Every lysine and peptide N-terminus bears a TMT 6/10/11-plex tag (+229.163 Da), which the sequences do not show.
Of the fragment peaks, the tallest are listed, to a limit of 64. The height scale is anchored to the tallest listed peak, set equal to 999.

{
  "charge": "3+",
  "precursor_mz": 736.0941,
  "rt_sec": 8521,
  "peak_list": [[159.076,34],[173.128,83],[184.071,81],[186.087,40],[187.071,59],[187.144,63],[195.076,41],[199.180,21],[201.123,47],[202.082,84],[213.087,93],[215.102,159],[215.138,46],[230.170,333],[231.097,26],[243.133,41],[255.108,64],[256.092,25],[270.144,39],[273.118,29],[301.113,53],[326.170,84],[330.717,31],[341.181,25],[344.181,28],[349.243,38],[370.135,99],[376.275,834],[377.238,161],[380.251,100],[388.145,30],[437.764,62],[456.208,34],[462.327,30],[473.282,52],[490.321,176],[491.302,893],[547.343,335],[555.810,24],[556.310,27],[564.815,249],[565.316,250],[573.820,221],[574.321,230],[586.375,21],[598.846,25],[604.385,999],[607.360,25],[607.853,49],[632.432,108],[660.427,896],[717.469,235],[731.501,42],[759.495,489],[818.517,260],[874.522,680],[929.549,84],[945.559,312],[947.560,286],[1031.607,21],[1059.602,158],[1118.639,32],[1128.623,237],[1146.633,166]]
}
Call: FIGLVDANSIETLIDK (prob. 99%)
Modifications: only the fixed ones
Share of listed intensity explained: 85%
From protein: EG:132E8.3 protein (Dmel\CG3719, O76877)
Position in protein: 136-151
Species: Drosophila melanogaster
Annotation:
DA-CO internal	159.076
SI-CO internal	173.128
NS-H2O internal	184.071
AN internal	186.087
DA internal	187.071
TL-CO internal	187.144
SI internal	201.123
NS internal	202.082
ET-H2O internal	213.087
VD internal	215.102
TL internal	215.138
intact tag	230.170
ET internal	231.097
IE internal	243.133
ANS-H2O internal	255.108
ANS internal	273.118
DAN internal	301.113
IET-H2O internal	326.170
IET internal	344.181
a1	349.243
y1	376.275
b1	377.238
DANS internal	388.145
a2	462.327
b2	490.321
y2	491.302
b3	547.343
y3-H2O	586.375
y3	604.385
a4	632.432
b4	660.427
y4	717.469
a5	731.501
b5	759.495
y5	818.517
b6	874.522
y6-H2O	929.549
b7	945.559
y6	947.560
a8	1031.607
b8	1059.602
a9	1118.639
b9-H2O	1128.623
b9	1146.633

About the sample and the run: The sample was prepared from Drosophila melanogaster. Recorded for this sample: run type: fraction series; strain: w1118; material: thorax (skeletal muscle), male; mixed conditions: age 1 week and 8 weeks; fraction: 4. The sample was digested using trypsin. Instrument: Orbitrap Fusion, HCD.